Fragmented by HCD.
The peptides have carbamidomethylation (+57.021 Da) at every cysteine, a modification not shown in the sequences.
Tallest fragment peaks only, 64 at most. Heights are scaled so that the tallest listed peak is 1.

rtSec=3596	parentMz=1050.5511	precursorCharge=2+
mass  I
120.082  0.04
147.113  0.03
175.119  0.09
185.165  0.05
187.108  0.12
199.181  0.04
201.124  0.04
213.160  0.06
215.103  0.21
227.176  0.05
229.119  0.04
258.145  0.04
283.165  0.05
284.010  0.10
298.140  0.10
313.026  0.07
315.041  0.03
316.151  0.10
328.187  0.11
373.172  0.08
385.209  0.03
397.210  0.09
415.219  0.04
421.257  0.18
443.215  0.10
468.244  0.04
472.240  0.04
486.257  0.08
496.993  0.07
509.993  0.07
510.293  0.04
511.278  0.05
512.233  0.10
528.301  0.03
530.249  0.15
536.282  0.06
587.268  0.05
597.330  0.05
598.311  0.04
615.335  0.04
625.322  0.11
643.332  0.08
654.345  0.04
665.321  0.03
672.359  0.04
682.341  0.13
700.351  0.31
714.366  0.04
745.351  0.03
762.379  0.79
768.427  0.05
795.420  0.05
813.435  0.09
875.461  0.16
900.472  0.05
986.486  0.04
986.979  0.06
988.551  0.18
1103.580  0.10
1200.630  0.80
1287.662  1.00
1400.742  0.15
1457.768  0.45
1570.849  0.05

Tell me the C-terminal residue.
Residue: arginine (R).

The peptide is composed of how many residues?
Residues: 19.

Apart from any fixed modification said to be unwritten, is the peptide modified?
No reportable modification.

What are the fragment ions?
Imm-F at 120.082, y1 at 175.119, VL-CO internal at 185.165, a2 at 187.108, LL-CO internal at 199.181, SL internal at 201.124, VL internal at 213.160, b2 at 215.103, LL internal at 227.176, LD internal at 229.119, SLG internal at 258.145, LDS-H2O internal at 298.140, LDS internal at 316.151, b3 at 328.187, DSLG internal at 373.172, a4 at 415.219, y3 at 421.257, b4 at 443.215, b5-H2O at 512.233, b5 at 530.249, y4 at 536.282, a6 at 615.335, b6-H2O at 625.322, b6 at 643.332, y5 at 665.321, a7 at 672.359, b7-H2O at 682.341, b7 at 700.351, y6-NH3 at 745.351, y6 at 762.379, b8-H2O at 795.420, b8 at 813.435, y7 at 875.461, b9 at 900.472, y8 at 988.551, y9 at 1103.580, y10 at 1200.630, y11 at 1287.662, y12 at 1400.742, y13 at 1457.768, y14 at 1570.849

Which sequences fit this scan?
DVLDSLGISPDLLPEDFVR (0.99)